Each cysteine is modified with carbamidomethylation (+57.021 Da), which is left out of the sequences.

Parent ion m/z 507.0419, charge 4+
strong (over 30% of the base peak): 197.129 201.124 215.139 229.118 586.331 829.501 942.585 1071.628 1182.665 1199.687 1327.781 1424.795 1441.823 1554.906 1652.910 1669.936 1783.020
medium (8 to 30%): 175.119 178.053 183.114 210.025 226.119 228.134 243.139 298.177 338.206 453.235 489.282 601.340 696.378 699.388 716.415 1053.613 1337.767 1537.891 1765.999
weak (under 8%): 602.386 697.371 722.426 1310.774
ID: EILDLNKQELINASIRR
How sure: secure
Precursor error: +0.3 ppm | Protein: Acetyl-CoA carboxylase (ACC1, Q00955) | Observed mass: 2024.138 Da | Residues whose order the peaks leave open: E1-I2, N12-R16
What each peak is: 175.119 (y1); 183.114 (internal SI-H2O); 201.124 (internal SI); 215.139 (a2); 228.134 (internal LN); 229.118 (internal LD); 338.206 (b3-H2O); 453.235 (b4-H2O); 699.388 (y6-NH3); 716.415 (y6); 829.501 (y7); 942.585 (y8); 1053.613 (y9-H2O); 1071.628 (y9); 1182.665 (y10-NH3); 1199.687 (y10); 1327.781 (y11); 1424.795 (y12-NH3); 1441.823 (y12); 1537.891 (y13-NH3); 1554.906 (y13); 1652.910 (y14-NH3); 1669.936 (y14); 1765.999 (y15-NH3); 1783.020 (y15)

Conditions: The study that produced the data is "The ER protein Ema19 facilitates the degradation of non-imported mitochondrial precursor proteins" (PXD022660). Species listed for the study: Chlamydomonas reinhardtii and Saccharomyces cerevisiae. For digestion, trypsin was used. Acquired on Q Exactive HF. Fragments with a clear isotope pattern were recalculated as singly charged ions.